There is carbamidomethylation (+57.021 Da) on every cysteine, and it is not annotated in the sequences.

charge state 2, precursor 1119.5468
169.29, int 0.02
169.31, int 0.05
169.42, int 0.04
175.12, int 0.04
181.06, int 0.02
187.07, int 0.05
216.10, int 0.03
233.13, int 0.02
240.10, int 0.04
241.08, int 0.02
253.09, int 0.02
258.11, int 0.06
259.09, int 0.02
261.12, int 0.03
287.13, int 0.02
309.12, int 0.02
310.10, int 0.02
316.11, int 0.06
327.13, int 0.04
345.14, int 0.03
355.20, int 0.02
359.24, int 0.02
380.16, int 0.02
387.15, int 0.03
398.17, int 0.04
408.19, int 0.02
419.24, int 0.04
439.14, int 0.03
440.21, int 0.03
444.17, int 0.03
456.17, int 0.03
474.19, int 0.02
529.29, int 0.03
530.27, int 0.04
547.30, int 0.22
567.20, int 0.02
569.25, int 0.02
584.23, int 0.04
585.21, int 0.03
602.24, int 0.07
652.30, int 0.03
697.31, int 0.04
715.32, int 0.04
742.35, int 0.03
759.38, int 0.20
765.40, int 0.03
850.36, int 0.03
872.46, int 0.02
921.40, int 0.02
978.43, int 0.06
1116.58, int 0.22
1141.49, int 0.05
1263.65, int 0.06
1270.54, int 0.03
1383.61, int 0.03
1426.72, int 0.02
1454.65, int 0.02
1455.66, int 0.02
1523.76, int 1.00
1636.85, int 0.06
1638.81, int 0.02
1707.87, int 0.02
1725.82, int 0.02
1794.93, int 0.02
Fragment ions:
ion	m/z
y_1	175.12
b_2	187.07
int QS	216.10
int PY-CO	233.13
int EQ-H2O	240.10
int EE-H2O	241.08
int EQ	258.11
int EE	259.09
int PY	261.12
int QSA	287.13
b_3	316.11
int EQS-H2O	327.13
int EQS	345.14
int EEQ	387.15
int PYF	408.19
y_3	419.24
b_4	444.17
y_4-H2O	529.29
y_4-NH3	530.27
y_4	547.30
b_6-H2O	584.23
b_6-NH3	585.21
b_6	602.24
b_7-H2O	697.31
b_7	715.32
y_6-NH3	742.35
y_6	759.38
int PYFPFI	765.40
y_7	872.46
y_9	1116.58
y_10	1263.65
y_11	1426.72
y_12	1523.76
y_13	1636.85
y_14	1707.87
y_15	1794.93
Rank 1: GEEQSAIPYFPFIPDQPFR
Confidence: secure
PTMs: none; Molecular formula: C106H148N24O30; Calculated mass: 2237.0793 Da; Mass error: -0.1 ppm; Cleavages seen: 14 of 18; From protein: Galectin-related protein (Lgalsl, Q8VED9); Protein positions: 107-125; Taxon: Mus musculus

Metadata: Sample organism: Mus musculus. The sample: genotype: wild type. Digestion enzyme: trypsin. Note that the data were acquired on Q Exactive Plus with HCD fragmentation.